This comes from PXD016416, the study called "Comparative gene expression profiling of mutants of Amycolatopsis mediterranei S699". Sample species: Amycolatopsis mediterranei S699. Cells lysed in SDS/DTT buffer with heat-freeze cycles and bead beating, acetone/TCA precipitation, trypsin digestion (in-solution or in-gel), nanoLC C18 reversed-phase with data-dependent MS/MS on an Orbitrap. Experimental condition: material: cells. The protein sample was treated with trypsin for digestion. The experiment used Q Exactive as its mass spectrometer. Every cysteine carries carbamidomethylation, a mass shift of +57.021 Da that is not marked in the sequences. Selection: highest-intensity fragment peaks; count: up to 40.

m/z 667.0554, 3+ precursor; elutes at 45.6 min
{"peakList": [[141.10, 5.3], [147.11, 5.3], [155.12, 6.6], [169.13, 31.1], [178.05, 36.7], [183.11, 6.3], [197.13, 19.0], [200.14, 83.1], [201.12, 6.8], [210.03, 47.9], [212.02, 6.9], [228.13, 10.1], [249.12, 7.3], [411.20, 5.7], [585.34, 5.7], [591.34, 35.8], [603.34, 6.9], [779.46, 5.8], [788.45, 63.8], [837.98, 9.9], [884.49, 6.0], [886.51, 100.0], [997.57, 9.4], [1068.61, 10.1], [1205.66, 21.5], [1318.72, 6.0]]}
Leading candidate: NIPVGTVIHAIELRPGGGAK (very likely, 90%)
Formula: C89H151N27O25
Calculated monoisotopic mass: 1998.1374 Da
Error: +3.5 ppm
Explained intensity: 75%
Bonds covered: 8 of 19
Protein match: Large ribosomal subunit protein uL2 (rplB, A0A9R0NRE5)
Location: 135-154
Organism: Amycolatopsis mediterranei
Peak identities:
m/z 147.11: y1
m/z 884.49: y9
m/z 997.57: y10
m/z 1068.61: y11
m/z 1205.66: y12
m/z 603.34: y12 2+
m/z 788.45: y16 2+
m/z 837.98: y17 2+
m/z 886.51: y18 2+
m/z 591.34: y18 3+
m/z 228.13: b2
m/z 201.12: y2-NH3
m/z 200.14: a2
m/z 169.13: int(PV-CO)
m/z 197.13: int(PV)